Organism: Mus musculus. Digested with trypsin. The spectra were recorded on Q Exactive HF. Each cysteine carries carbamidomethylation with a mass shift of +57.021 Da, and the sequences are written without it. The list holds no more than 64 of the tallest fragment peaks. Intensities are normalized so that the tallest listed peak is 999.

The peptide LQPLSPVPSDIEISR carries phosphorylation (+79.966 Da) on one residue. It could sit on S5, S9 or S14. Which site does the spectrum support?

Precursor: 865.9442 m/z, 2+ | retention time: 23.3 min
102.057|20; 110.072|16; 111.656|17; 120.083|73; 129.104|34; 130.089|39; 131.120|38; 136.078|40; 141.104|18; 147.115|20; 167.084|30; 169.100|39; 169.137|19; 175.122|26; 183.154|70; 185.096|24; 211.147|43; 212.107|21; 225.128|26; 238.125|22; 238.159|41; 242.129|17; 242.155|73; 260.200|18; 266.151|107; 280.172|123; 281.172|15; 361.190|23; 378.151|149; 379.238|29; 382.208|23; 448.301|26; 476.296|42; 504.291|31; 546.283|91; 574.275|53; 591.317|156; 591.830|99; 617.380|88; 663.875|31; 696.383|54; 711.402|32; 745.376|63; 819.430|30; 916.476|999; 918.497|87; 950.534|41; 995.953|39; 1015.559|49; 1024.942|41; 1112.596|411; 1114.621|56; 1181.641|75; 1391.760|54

The modification lies on S5, hence LQPLS(+79.97)PVPSDIEISR. Fits S5, not S9: y8 at 916.476, y9 at 1015.559 and y10 at 1112.596. What is seen for y5 at 617.380, y8 at 916.476 and y10 at 1112.596 fits S5 and does not fit S14.

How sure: secure
Ion assignments: 175.12 is y1; 504.29 is y4; 617.38 is y5; 819.43 is y7; 916.48 is y8; 1015.56 is y9; 1112.60 is y10; 745.38 is y13^2; 242.16 is b2; 1181.64 is y11-H3PO4; 591.32 is y11-H3PO4^2; 1391.76 is y13-H3PO4; 696.38 is y13-H3PO4^2; 225.13 is b2-NH3; 167.08 is int(PS-H2O); 185.10 is int(PS); 211.15 is int(PL); 102.06 is immonium E